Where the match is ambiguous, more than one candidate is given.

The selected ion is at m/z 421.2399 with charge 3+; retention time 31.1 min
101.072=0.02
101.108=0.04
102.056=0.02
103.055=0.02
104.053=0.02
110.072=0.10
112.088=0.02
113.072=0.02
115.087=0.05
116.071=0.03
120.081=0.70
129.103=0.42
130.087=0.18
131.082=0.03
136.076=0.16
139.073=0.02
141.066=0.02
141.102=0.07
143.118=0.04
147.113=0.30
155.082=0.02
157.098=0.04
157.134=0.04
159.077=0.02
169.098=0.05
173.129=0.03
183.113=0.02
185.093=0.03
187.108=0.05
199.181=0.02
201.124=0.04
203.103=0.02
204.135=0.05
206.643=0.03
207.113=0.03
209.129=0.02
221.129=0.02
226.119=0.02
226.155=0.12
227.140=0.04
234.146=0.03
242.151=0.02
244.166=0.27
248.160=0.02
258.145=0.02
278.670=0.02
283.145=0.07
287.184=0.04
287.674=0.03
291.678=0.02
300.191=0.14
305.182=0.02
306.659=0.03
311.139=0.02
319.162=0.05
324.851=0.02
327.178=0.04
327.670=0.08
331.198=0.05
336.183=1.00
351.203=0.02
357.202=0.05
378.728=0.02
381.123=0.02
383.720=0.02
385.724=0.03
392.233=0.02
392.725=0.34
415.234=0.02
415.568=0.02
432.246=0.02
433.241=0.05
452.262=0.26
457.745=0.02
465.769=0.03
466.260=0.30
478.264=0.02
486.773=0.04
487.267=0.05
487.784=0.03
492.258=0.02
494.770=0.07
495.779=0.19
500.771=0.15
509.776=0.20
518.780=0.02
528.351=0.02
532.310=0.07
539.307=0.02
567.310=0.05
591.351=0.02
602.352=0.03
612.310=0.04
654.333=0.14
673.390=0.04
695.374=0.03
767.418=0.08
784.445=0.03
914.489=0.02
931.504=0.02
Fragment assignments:
y_1	147.11
y_2	244.17
y_3	331.20
y_4	478.26
y_5	591.35
b_3^2	206.64
b_5^2	278.67
b_6^2	336.18
b_7	784.45
b_7^2	392.73
b_8	931.50
b_8^2	466.26
b_9^2	509.78
y_1-H2O	129.10
y_1-NH3	130.09
y_2-H2O	226.16
y_2-NH3	227.14
y_3-H2O^2	157.10
y_9-H2O^2	494.77
b_5-NH3	539.31
b_6-NH3	654.33
b_6-H2O^2	327.18
b_6-NH3^2	327.67
b_7-NH3	767.42
b_7-H2O^2	383.72
b_8-NH3	914.49
b_8-NH3^2	457.75
b_9-H2O^2	500.77
p-H2O^3	415.23
p-NH3^3	415.57
int SP	185.09
K immonium	101.11
R-NH3 immonium	112.09
F immonium	120.08
Assignment: RVRGSDLFSPK
Reliability: 0.99
Modifications: none; Elemental formula: C55H92N18O16; Theoretical neutral mass: 1260.6939 Da; Precursor mass error: +3.2 ppm; Explained intensity: 64%; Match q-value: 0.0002; Taxon: Mus musculus; Stretches of unproven order: R1-R3, G4-S5

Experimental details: Derived from Mus musculus. Sample conditions: fraction: SAX fraction pH 11. Cleaved with trypsin. The data were collected using HCD fragmentation.